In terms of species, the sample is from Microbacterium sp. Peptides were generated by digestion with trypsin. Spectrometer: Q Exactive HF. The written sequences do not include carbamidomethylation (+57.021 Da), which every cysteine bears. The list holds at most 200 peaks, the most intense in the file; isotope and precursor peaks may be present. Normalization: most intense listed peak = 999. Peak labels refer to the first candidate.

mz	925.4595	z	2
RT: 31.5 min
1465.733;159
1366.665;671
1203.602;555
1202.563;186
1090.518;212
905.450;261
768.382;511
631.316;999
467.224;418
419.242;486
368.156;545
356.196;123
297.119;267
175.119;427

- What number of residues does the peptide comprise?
  17 residues long.

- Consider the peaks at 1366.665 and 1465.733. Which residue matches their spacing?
  Observed difference: 99.068. Matching residue: valine (V). Residue mass: 99.068.

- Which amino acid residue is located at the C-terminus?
  Arginine, i.e. R.

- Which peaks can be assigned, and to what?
  175.119 y1+
419.242 y3+
631.316 y5+
768.382 y6+
1090.518 y9+
1203.602 y10+
1366.665 y11+
1465.733 y12+
297.119 b4-NH3+
368.156 b5-NH3+
467.224 b6-NH3+
1202.563 b12-NH3+

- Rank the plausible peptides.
  QGAGAVYLNAHHPDIMR, high, 99%